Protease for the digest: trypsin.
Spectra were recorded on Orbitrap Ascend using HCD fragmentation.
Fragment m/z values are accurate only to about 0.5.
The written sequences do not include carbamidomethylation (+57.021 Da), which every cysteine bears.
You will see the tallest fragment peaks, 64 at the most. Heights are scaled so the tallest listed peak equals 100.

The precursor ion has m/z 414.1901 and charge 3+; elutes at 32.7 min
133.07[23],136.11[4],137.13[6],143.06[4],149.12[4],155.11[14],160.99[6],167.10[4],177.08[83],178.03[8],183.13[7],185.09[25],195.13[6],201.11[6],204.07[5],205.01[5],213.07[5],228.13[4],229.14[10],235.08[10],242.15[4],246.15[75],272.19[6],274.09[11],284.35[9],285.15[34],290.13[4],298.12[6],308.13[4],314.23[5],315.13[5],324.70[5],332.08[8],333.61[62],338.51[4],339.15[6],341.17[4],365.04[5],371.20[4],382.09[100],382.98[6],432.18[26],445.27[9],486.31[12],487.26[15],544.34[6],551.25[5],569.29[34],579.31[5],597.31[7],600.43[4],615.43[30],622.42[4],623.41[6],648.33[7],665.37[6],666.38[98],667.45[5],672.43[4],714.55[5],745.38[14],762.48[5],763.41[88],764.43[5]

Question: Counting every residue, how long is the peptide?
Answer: 10 residues in total.

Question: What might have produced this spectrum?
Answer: GFCLPPHCSR(+10.01), probability 99%

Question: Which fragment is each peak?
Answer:
y1	185.09
y2	272.19
y3	432.18
y4	569.29
y4++	285.15
y5	666.38
y5++	333.61
y6	763.41
y6++	382.09
b6	672.43
y1-H2O	167.10
y4-H2O	551.25
y6-H2O	745.38
a2	177.08
y5 13C	667.45
y6 13C	764.43

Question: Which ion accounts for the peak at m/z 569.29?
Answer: It is y4 at m/z 569.29: the last 4 residues (HCSR), charge 1+.